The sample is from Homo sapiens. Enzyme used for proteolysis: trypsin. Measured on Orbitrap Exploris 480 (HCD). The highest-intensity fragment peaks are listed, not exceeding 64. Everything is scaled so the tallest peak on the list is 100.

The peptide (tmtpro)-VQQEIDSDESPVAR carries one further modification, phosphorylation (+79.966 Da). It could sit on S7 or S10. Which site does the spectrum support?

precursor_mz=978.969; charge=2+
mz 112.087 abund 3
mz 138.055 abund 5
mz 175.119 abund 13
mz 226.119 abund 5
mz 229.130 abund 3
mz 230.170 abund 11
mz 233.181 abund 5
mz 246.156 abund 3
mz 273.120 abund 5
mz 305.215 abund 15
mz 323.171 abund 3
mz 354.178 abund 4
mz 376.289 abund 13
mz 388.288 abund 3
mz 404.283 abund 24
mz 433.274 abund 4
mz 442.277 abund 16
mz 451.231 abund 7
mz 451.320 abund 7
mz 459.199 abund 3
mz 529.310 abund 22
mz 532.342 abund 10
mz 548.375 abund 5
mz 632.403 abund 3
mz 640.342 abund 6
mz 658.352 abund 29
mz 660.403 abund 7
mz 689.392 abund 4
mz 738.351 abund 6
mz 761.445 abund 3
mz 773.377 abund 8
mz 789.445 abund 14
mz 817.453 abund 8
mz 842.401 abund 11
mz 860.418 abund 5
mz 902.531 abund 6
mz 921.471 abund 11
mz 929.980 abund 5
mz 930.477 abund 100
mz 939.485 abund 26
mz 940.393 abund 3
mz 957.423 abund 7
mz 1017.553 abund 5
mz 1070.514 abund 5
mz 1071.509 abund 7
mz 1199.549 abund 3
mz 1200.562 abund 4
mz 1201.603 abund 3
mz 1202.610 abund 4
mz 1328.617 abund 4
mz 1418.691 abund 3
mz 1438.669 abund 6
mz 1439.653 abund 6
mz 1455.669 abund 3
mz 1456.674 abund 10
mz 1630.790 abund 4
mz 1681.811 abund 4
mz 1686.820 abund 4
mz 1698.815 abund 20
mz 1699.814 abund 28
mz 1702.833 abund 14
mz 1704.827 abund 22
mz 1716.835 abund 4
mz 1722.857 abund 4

The evidence from y5 at 529.310, y6 at 658.352 and y7 at 773.377 fits S7 and not S10. The site turns out to be S7: (tmtpro)-VQQEIDS(ph)DESPVAR.

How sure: 99%
Fragment ions: {"658.352": "y6", "404.283": "b1", "529.310": "y5", "442.277": "y4", "305.215": "cleaved tag", "789.445": "b4", "175.119": "y1", "376.289": "a1", "842.401": "y8-H3PO4", "532.342": "b2", "773.377": "y7", "660.403": "b3", "957.423": "y9-H3PO4", "640.342": "y6-H2O", "902.531": "b5", "1070.514": "y10-H3PO4", "929.980": "p-H3PO4 2+", "1017.553": "b6", "1200.562": "y11-H3PO4 isotope", "1202.610": "b8-H3PO4 isotope", "761.445": "a4", "1199.549": "y11-H3PO4", "229.130": "y2-NH3", "112.087": "imm(R-NH3)", "1455.669": "y13-H3PO4", "246.156": "y2", "632.403": "a3", "1201.603": "b8-H3PO4"}